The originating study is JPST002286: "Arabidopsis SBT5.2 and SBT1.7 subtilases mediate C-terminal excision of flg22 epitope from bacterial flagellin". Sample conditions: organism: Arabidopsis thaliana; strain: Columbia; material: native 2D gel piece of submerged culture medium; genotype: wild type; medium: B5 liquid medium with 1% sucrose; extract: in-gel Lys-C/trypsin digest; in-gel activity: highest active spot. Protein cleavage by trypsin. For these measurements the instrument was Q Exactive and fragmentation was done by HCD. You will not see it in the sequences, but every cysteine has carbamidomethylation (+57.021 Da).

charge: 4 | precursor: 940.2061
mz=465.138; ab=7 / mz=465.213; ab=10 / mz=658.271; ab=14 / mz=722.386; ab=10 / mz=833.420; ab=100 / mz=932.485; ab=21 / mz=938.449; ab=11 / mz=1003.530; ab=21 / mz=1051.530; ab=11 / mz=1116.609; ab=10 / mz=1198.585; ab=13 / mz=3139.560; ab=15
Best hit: RYSTTITDLM[+15.9949]NVNAM[+15.9949]GAPDVSSGDILAVPLSACASK
Confidence: fairly high, 90%
Could also be: none
Elemental formula: C157H261N43O57S3; Monoisotopic mass: 3756.8009 Da; Mass error: -1.5 ppm; Share of listed intensity explained: 85%; Cleavages seen: 9 of 35; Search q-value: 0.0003; Neutral mass: 3756.795 Da; Residues the ladder does not order: R1-I6, T7-D8, N11-I25, P29-A32, C33-K36
Ion assignments: 465.213: y4, 722.386: b6, 833.420: y8, 932.485: y9, 938.449: b8, 1003.530: y10, 1051.530: b9, 1116.609: y11, 1198.585: b10